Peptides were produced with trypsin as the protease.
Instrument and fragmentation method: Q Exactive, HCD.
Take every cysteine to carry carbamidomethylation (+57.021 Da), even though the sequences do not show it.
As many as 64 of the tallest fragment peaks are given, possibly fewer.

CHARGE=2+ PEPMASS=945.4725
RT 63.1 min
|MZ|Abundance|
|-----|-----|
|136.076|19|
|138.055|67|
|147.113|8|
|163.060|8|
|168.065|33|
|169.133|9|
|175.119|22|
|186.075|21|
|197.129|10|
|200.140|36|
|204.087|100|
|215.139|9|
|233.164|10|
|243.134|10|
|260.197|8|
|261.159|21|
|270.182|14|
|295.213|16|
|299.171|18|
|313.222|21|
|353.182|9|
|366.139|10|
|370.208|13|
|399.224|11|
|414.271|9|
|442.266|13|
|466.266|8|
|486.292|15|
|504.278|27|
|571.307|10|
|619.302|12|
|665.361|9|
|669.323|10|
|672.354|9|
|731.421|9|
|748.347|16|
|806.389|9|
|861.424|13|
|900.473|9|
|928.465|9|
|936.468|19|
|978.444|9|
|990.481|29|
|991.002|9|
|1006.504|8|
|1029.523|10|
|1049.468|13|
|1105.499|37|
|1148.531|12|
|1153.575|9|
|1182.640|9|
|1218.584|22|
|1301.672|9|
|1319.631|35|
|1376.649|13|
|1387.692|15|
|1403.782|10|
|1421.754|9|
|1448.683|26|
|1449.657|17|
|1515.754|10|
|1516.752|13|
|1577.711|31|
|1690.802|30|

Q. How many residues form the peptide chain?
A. 16 residues long.

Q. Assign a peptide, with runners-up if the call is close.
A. {"AKLEQ(+0.98)TLDELEDSLER": "99%"}

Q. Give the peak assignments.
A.
- y9, 1105.499
- b2, 200.140
- y11, 1319.631
- y13, 1577.711
- y14, 1690.802
- y8, 990.481
- y4, 504.278
- y12, 1448.683
- y10, 1218.584
- y1, 175.119
- b3, 313.222
- prec-H2O++, 936.468
- y6, 748.347
- b3-H2O, 295.213
- y7, 861.424
- b4, 442.266
- y5, 619.302
- b5, 571.307
- int. TL-H2O, 197.129
- int. LE, 243.134
- b9, 1029.523
- b6, 672.354
- int. TL, 215.139
- b8, 900.473
- a4, 414.271

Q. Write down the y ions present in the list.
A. y1, y4, y5, y6, y7, y8, y9, y10, y11, y12, y13 and y14.

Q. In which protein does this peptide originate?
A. Myosin heavy chain, muscle (PSYICH_LOCUS1747, A0A9P0CBR1), residues 1022 to 1037.

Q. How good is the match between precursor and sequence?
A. That is an error of +2.1 ppm, since the calculated m/z is 945.4706.